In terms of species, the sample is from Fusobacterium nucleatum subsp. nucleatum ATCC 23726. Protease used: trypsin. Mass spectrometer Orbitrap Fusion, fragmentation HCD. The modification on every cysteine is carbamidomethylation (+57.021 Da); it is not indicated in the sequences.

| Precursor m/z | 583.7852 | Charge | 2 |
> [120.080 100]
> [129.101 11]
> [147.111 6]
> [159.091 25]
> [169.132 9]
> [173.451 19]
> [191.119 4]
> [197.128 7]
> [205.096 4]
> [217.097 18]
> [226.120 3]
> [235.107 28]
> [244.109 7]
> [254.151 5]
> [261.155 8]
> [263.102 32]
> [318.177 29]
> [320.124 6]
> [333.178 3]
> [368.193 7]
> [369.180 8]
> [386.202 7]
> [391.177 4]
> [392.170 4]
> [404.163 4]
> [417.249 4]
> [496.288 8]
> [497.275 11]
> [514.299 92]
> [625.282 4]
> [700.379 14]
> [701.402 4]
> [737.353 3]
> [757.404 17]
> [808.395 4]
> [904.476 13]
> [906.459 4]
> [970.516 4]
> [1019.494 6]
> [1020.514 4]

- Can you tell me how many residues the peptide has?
  It has 10 residues.

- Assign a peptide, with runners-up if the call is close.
  FDFGWPVGNK (firm, 99%)

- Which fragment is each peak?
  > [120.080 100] imm F
> [129.101 11] y1-H2O
> [147.111 6] y1
> [159.091 25] imm W
> [169.132 9] PV-CO internal
> [173.451 19] n/a
> [191.119 4] n/a
> [197.128 7] PV internal
> [205.096 4] FG internal
> [217.097 18] n/a
> [226.120 3] n/a
> [235.107 28] a2
> [244.109 7] GW internal
> [254.151 5] PVG internal
> [261.155 8] y2
> [263.102 32] b2
> [318.177 29] y3
> [320.124 6] DFG internal
> [333.178 3] n/a
> [368.193 7] PVGN internal
> [369.180 8] n/a
> [386.202 7] n/a
> [391.177 4] FGW internal
> [392.170 4] n/a
> [404.163 4] n/a
> [417.249 4] y4
> [496.288 8] n/a
> [497.275 11] y5-NH3
> [514.299 92] y5
> [625.282 4] n/a
> [700.379 14] y6
> [701.402 4] n/a
> [737.353 3] n/a
> [757.404 17] y7
> [808.395 4] n/a
> [904.476 13] y8
> [906.459 4] n/a
> [970.516 4] n/a
> [1019.494 6] y9
> [1020.514 4] n/a